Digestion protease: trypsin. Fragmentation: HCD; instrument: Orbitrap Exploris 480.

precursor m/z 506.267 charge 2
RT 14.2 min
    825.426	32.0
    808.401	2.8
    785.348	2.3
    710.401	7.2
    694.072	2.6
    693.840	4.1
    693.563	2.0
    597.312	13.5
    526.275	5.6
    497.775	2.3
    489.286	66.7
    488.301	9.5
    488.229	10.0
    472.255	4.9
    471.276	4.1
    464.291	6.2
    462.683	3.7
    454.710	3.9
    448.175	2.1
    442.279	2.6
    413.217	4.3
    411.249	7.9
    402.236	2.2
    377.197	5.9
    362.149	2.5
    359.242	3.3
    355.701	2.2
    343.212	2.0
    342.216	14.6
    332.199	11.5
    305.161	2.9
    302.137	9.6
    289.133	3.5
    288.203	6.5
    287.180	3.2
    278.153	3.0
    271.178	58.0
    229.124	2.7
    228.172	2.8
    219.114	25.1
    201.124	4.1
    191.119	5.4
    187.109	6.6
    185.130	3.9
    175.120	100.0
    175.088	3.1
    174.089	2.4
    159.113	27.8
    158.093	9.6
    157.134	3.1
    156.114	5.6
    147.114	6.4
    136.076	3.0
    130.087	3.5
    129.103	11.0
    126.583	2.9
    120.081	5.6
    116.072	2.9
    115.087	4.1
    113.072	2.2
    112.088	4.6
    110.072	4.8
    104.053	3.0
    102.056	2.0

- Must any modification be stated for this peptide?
  The answer is no.

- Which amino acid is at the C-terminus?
  It is arginine (R).

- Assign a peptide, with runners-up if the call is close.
  SVDLADHVR (99%)

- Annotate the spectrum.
  y(1) at 175.120, y(3) at 411.249, y(4) at 526.275, y(5) at 597.312, y(6) at 710.401, y(6)++ at 355.701, y(7) at 825.426, y(7)++ at 413.217, b(2) at 187.109, b(3) at 302.137, y(1)-NH3 at 158.093, y(7)-NH3 at 808.401, a(2) at 159.113, imm. H at 110.072, imm. R-NH3 at 112.088

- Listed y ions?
  y1, y3, y4, y5, y6 and y7.

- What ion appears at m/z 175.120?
  m/z: 175.120 | Ion: y(1) | Description: the last residue (R), charge 1+

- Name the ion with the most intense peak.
  m/z 175.120 is identified as y(1), representing the last residue (R), charge 1+.